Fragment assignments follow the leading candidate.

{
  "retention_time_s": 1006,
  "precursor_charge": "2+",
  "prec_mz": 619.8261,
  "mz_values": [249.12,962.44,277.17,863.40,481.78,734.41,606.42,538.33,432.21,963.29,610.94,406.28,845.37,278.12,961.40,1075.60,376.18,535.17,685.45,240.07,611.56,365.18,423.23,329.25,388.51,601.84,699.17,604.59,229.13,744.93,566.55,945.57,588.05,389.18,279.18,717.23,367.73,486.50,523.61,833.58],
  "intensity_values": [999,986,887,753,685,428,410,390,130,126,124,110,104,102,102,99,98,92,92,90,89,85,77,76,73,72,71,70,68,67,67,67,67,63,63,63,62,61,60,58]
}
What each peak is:
m/z 278.12: y2
m/z 406.28: y3
m/z 535.17: y4
m/z 606.42: y5
m/z 734.41: y6
m/z 367.73: y6++
m/z 863.40: y7
m/z 432.21: y7++
m/z 962.44: y8
m/z 481.78: y8++
m/z 1075.60: y9
m/z 538.33: y9++
m/z 277.17: b2
m/z 376.18: b3
m/z 833.58: b7
m/z 961.40: b8
m/z 389.18: y3-NH3
m/z 845.37: y7-H2O
m/z 423.23: y7-H2O++
m/z 945.57: y8-NH3
m/z 249.12: a2
m/z 610.94: precursor-H2O++
m/z 611.56: precursor-NH3++
m/z 963.29: y8 isotope
Peptide call: YLVEKAEQMK - 0.99
Mods: none
Error: -0.0 ppm
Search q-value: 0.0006
Neutral mass: 1237.638 Da
Order taken from the database: M9-K10

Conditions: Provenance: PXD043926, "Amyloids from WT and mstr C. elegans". The material is from Caenorhabditis elegans. The study profiles the amyloid proteome of Caenorhabditis elegans, comparing wild-type (N2) worms with an mstr strain. Amyloids were enriched from young adult worms and analysed by bottom-up proteomics. The sample: strain: N2; genotype: wild type; material: whole worms; time: young adult; extract: amyloid enrichment (water-recovered, NaCl-precipitated insoluble fraction). Proteins were proteolysed with trypsin. Fragmentation: HCD; instrument: Orbitrap Fusion Lumos. The fragment scans are low resolution (about ±0.5 m/z).